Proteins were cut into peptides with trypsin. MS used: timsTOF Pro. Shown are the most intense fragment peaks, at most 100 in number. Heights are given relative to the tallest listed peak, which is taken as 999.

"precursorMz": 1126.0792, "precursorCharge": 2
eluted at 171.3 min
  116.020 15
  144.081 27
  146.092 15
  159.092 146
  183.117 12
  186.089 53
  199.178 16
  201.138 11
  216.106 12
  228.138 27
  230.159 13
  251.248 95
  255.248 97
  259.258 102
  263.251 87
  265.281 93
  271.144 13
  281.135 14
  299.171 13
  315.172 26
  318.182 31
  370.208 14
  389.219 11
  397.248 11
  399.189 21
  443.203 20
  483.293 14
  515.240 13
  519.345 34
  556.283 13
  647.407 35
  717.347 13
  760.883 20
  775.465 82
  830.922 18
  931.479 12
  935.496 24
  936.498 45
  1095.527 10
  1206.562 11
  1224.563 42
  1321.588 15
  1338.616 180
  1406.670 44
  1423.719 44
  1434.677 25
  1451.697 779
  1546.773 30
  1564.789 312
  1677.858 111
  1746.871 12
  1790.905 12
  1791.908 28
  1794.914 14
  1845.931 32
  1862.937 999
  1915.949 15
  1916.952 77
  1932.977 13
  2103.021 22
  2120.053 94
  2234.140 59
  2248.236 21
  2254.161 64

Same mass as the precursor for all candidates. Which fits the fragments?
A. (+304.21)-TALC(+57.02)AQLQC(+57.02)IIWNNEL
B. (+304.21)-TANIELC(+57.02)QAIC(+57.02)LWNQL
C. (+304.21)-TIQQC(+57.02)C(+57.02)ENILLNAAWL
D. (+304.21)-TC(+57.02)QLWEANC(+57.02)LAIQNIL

The peptide is (+304.21)-TIQQC(+57.02)C(+57.02)ENILLNAAWL (C).

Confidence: high
Identified fragments: 1862.94 b(13), 1451.70 b(9), 1564.79 b(10), 1338.62 b(8), 159.09 immonium W, 1677.86 b(11), 2120.05 b(15), 775.47 b(4), 1916.95 b(14)-NH3, 186.09 internal NA, 1224.56 b(7), 647.41 b(3), 519.35 b(2), 318.18 y(2), 1546.77 b(10)-H2O, 1791.91 b(12), 1434.68 b(9)-NH3, 935.50 b(5), 2103.02 b(15)-NH3, 443.20 internal NAAW, 1321.59 b(8)-NH3, 370.21 internal IQQ, 299.17 internal LNA, 389.22 y(3), 1206.56 b(7)-H2O, 1095.53 b(6)